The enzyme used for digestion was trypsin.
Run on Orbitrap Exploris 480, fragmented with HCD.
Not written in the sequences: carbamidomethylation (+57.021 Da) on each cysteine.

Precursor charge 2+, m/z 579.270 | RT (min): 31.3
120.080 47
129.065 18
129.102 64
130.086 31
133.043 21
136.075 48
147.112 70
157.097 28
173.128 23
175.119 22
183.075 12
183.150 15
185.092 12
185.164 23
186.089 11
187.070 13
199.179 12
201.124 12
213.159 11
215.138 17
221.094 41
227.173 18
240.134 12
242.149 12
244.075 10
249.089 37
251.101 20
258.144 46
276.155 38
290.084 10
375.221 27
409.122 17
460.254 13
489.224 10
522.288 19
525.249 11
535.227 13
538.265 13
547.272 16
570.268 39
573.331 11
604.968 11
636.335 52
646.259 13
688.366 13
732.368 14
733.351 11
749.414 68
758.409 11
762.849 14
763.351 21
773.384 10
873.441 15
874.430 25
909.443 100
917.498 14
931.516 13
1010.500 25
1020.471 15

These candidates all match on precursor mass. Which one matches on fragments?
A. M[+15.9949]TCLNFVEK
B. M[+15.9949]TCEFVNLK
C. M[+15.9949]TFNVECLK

A fits best.

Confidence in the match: very strong, 99%
Labelled peaks:
* 120.08 = immonium F
* 129.10 = y1-H2O+
* 130.09 = y1-NH3+
* 133.04 = immonium C(cam)
* 147.11 = y1+
* 185.09 = b2-CH4SO+
* 221.09 = a2+
* 249.09 = b2+
* 258.14 = y2-H2O+
* 276.16 = y2+
* 375.22 = y3+
* 409.12 = b3+
* 522.29 = y4+
* 547.27 = precursor-CH4SO++
* 570.27 = precursor-H2O++
* 636.34 = y5+
* 749.41 = y6+
* 909.44 = y7+
* 1010.50 = y8+